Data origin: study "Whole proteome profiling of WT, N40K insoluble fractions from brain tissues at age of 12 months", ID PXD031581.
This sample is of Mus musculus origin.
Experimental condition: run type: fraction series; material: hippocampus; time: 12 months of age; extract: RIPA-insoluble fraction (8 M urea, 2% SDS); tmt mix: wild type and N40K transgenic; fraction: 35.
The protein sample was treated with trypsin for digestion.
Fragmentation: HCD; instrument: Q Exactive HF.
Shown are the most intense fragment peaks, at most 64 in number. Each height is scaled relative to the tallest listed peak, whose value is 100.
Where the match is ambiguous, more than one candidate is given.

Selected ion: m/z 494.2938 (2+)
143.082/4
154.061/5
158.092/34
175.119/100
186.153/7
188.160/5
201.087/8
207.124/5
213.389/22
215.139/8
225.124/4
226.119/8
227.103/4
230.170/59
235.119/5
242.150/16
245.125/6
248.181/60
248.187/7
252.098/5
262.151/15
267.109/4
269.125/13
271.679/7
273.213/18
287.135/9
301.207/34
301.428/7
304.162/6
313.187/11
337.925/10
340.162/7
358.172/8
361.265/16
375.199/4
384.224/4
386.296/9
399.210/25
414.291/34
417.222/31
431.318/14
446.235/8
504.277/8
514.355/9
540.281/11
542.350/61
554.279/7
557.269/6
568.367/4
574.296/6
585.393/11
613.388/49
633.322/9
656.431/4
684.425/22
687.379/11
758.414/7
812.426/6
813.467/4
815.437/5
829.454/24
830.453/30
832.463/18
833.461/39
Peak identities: 143.08 internal AA | 158.09 y1-17 | 175.12 y1 | 201.09 internal AE | 230.17 cleaved tag | 242.15 internal LQ | 273.21 a1 | 287.14 y2-17 | 301.21 b1 | 304.16 y2 | 313.19 internal LQA | 358.17 y3-17 | 375.20 y3 | 384.22 internal LQAA | 386.30 a2 | 414.29 b2 | 446.24 y4 | 514.36 a3 | 542.35 b3 | 557.27 y5-17 | 574.30 y5 | 585.39 a4 | 613.39 b4 | 656.43 a5 | 684.43 b5 | 687.38 y6 | 813.47 b6
Potential peptides:
1. (+229.16)-ALQAAER (confidence 99%)
Mass error: +1.9 ppm
Backbone bonds with an ion: 6 of 6
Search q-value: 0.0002
Protein match: Multiple PDZ domain protein (Mpdz, Q8VBX6)
Residues: 10-16
Taxon: Mus musculus
Precursor neutral mass: 986.573 Da